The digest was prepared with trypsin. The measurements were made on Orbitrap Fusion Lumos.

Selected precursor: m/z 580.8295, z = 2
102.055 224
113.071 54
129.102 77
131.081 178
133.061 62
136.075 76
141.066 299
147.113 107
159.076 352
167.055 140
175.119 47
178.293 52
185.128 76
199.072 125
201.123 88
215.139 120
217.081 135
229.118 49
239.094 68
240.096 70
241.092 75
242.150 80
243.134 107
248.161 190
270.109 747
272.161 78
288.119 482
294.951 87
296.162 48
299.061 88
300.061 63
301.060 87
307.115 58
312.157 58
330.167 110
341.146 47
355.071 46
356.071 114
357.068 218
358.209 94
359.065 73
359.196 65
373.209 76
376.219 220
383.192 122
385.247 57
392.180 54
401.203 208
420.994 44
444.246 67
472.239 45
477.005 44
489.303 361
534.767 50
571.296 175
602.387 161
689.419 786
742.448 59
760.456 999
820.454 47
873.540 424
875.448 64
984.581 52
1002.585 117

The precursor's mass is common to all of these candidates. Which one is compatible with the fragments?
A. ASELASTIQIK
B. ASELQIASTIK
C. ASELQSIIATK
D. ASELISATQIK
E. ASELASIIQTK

E, namely ASELASIIQTK.

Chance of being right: 99%
Fragment assignments: 102.055 imm. E, 129.102 y1-H2O, 131.081 a2, 141.066 b2-H2O, 147.113 y1, 159.076 b2, 185.128 int LA, 199.072 int SE-H2O, 201.123 int SI, 215.139 int EL-CO, 217.081 int SE, 242.150 int IQ, 243.134 int EL, 248.161 y2, 270.109 b3-H2O, 272.161 int LAS, 288.119 b3, 312.157 int SEL-H2O, 330.167 int SEL, 358.209 y3-H2O, 359.196 y3-NH3, 373.209 a4, 376.219 y3, 383.192 b4-H2O, 385.247 int LASI, 401.203 b4, 444.246 a5, 472.239 b5, 489.303 y4, 602.387 y5, 689.419 y6, 742.448 y7-H2O, 760.456 y7, 873.540 y8, 1002.585 y9